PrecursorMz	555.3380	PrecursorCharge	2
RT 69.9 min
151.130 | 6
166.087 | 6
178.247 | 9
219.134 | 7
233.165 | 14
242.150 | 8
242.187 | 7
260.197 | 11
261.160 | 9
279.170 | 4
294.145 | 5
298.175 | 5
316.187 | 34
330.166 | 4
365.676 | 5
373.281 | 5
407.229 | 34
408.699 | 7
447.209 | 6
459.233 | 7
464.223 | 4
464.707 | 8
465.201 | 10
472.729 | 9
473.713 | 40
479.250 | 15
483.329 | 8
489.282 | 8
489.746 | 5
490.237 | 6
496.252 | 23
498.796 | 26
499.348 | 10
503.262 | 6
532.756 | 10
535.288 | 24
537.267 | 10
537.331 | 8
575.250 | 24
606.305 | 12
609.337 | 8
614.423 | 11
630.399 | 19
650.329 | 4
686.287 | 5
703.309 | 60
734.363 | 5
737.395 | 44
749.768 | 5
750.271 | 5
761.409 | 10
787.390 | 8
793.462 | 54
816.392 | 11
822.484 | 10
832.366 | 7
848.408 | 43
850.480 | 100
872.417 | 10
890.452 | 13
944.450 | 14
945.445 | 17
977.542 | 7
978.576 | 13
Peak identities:
mz,ion
260.20,y2
373.28,y3
496.25,b4
609.34,b5
614.42,y5
737.40,b6
822.48,a7
850.48,b7
978.58,b8
Assignment: [Gln->pyro-Glu]-QRLDLQIKL (99%)
Modified residues: cyclisation to pyroglutamate on the N-terminus
Elemental formula: C50H88N14O14
Calculated mass: 1108.6604 Da
Error: +0.9 ppm
Share of listed intensity explained: 24%
Bonds covered: 5 of 8
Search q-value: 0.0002
Protein match: LysM and putative peptidoglycan-binding domain-containing protein 2 (LYSMD2, Q8IV50)
Order taken from the database: Q1-D4
Apparently also in the isolation window: KLLQFYPSL (2+, m/z 554.82): y2 219.13, b2 242.19, y3 316.19, y4 479.25, b4 483.33, b5 630.40, b6 793.46, b8 977.54

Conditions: Species: Homo sapiens. Sample conditions: material: CD34-enriched hematopoietic progenitor cells from mobilized blood; clinical group: benign (no hematological malignancy); extract: HLA class I peptides (W6/32 immunoaffinity); method: nano-LC-MS/MS, Orbitrap Fusion Lumos, CID, positive. Prep note: protease digestion skipped. For these spectra the fragmentation method was CID.